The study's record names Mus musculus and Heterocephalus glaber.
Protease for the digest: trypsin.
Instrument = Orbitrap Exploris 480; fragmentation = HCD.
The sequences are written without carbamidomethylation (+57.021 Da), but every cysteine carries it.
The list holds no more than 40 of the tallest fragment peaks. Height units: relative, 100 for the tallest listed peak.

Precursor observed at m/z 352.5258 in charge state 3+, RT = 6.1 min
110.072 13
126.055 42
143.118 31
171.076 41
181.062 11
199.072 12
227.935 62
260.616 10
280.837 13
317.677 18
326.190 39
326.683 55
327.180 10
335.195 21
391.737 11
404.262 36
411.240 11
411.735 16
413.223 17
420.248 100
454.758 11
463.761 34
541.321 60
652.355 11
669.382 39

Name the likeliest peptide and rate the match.
ESGLQHTRK (0.99)

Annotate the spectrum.
immonium H	110.072
b2-18	199.072
y5-18(2+)	326.190
y5-17(2+)	326.683
y5(2+)	335.195
y6(2+)	391.737
y3	404.262
y7-18(2+)	411.240
y7-17(2+)	411.735
y7(2+)	420.248
y8-18(2+)	454.758
y8(2+)	463.761
y4	541.321
y5-17	652.355
y5	669.382

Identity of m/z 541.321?
m/z 541.321, ion y4, the last 4 residues (HTRK), charge 1+.

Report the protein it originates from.
Plakophilin-2 (PKP2, A0A0P6J7J0, Heterocephalus glaber), residues 684 to 692; the same sequence is also encoded elsewhere (other genes: 1).

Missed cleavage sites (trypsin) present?
1, on the C-terminal side of R8.

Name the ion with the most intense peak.
m/z 420.248, ion y7(2+), the last 7 residues (GLQHTRK), charge 2+.